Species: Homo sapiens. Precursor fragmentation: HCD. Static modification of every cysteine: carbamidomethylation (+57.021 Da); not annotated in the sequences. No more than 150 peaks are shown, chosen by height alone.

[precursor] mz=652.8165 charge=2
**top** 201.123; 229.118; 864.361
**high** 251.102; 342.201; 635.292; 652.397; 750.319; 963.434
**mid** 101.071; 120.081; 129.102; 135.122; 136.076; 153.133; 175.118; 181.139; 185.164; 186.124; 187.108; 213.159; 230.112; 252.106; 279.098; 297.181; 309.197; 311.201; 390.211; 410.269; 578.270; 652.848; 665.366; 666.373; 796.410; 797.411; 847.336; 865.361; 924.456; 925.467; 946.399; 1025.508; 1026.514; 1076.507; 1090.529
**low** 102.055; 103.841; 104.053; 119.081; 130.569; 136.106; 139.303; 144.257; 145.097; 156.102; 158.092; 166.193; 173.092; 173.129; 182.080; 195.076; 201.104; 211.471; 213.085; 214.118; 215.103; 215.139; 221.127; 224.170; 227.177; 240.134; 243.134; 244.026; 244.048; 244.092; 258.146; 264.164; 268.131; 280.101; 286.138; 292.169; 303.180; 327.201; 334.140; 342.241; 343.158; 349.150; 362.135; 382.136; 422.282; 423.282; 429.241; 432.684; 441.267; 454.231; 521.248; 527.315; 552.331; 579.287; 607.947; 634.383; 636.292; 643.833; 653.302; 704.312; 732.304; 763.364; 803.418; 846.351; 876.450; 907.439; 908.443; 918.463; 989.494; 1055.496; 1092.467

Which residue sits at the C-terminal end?
Arginine, symbol R.

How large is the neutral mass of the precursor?
1303.618 Da, found by subtracting 1.00728 from the m/z and multiplying the difference by 2.

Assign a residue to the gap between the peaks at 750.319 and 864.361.
Observed difference: 114.042. Matching residue: asparagine (N). Residue mass: 114.043.

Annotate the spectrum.
101.071 → Imm-Q
104.053 → Imm-M
158.092 → y1-NH3
175.118 → y1
185.164 → internal LV-CO
186.124 → internal VN-CO
201.123 → a2
213.159 → internal LV
214.118 → internal VN
227.177 → internal IL
229.118 → b2
303.180 → y2
327.201 → internal LVN
342.201 → b3
390.211 → y3
432.684 → y8(2+)
441.267 → b4
521.248 → y4
578.270 → y5
635.292 → y6
636.292 → y6 iso1
732.304 → y7-H2O
750.319 → y7
846.351 → y8-H2O
847.336 → y8-NH3
864.361 → y8
865.361 → y8 iso1
946.399 → y9-NH3
963.434 → y9
1076.507 → y10

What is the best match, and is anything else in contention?
DILVNN(+0.98)GGMSQR 99%

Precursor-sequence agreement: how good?
Calculation gives m/z 652.8168, hence an error of -0.5 ppm.

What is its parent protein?
Dehydrogenase/reductase SDR family member 7 (DHRS7, Q9Y394), residues 133 to 144.

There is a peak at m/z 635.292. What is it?
Identity of m/z 635.292: y6 - the last 6 residues (GGMSQR), charge 1+.

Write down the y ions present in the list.
y1, y2, y3, y4, y5, y6, y7, y8, y9 and y10.